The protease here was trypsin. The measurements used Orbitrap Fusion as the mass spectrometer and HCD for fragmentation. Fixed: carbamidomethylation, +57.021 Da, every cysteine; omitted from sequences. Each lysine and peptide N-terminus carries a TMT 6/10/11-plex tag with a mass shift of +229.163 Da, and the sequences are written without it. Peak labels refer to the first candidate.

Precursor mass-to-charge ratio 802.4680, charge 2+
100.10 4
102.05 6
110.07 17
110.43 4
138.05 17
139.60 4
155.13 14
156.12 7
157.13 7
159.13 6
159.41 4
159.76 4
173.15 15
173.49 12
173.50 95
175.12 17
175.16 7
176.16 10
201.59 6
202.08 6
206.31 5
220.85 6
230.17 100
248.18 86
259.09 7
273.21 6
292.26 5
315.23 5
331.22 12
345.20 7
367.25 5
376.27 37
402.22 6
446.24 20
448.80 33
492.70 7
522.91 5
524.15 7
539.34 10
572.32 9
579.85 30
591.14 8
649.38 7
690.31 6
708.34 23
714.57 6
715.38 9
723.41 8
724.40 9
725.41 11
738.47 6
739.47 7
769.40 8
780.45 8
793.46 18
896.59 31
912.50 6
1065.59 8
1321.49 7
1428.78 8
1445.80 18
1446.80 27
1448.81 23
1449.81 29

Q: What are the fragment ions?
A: [(230.17, "cleaved tag"), (331.22, "b1"), (376.27, "y1"), (446.24, "b2"), (539.34, "y2"), (579.85, "y5^2"), (708.34, "b4"), (793.46, "p-H2O^2"), (896.59, "y3"), (1065.59, "b5")]

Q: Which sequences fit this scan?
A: TDFDKYK 0.95

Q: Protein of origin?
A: Isocitrate dehydrogenase [NADP], mitochondrial (IDH2, P33198), residues 245 to 251; it is shared, with other genes numbering 6.

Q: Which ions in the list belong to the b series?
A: b1, b2, b4 and b5.